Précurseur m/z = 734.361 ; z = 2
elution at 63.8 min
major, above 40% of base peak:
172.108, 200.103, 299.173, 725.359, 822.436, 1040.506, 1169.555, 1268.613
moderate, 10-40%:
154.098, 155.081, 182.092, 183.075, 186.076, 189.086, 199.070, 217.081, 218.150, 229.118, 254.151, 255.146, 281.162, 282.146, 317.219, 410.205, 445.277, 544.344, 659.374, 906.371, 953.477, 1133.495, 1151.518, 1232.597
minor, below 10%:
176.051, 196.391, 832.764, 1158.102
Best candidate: QAVESMYDVQVAK
How sure: 99%
Other contenders: -
Formula: C63H102N16O22S
Calculated mass: 1466.7075 Da
Matched intensity: 86%
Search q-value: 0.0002
Precursor neutral mass: 1466.707 Da
Residues the ladder does not order: Q1-A2, A12-K13
Assignments: a2 (172.108), b2-H2O (182.092), b2-NH3 (183.075), int. ES-CO (189.086), int. ES-H2O (199.070), b2 (200.103), int. ES (217.081), y2 (218.150), int. VE (229.118), b3-H2O (281.162), b3-NH3 (282.146), b3 (299.173), y3 (317.219), b4-H2O (410.205), y4 (445.277), y5 (544.344), y6 (659.374), precursor-H2O 2+ (725.359), y7 (822.436), b8-H2O (906.371), y8 (953.477), y9 (1040.506), b10-H2O (1133.495), b10 (1151.518), y10 (1169.555), y11 (1268.613)

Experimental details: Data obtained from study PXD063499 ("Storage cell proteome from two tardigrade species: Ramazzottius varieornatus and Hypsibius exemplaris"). The study covers Ramazzottius varieornatus and Hypsibius exemplaris. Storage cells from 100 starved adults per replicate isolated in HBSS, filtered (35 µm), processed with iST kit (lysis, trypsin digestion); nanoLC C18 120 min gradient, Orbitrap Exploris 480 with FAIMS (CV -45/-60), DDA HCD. Sample conditions: material: storage cells; treatment: starved 48 h. Digestion enzyme: trypsin. How were the spectra acquired? On Orbitrap Exploris 480, using HCD.